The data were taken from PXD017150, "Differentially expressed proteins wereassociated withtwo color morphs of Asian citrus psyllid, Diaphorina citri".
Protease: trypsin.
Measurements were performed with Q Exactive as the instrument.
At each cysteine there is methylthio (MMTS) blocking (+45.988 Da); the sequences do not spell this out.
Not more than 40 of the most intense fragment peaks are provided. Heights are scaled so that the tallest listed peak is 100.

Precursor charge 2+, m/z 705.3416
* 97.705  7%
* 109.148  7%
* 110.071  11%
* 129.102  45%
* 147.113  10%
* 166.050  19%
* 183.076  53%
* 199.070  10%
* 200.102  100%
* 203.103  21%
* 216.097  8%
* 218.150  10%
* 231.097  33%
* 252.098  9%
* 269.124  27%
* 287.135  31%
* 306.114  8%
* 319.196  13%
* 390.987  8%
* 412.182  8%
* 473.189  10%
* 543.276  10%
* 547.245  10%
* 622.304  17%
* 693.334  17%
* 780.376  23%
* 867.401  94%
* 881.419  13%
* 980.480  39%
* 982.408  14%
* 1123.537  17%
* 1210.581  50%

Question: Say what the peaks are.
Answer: 147.113 [y1], 218.150 [y2], 319.196 [y3], 622.304 [y6], 693.334 [y7], 780.376 [y8], 867.401 [y9], 980.480 [y10], 1123.537 [y11], 1210.581 [y12], 200.102 [b2], 287.135 [b3], 543.276 [b5], 129.102 [y1-H2O], 183.076 [b2-NH3], 269.124 [b3-H2O], 412.182 [b4-H2O], 203.103 [int(SE(me)-CO)], 216.097 [int(QS)], 231.097 [int(SE(me))]

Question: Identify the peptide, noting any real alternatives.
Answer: {"AQSE(me)LSSASSETAK": "fairly high, 90%"}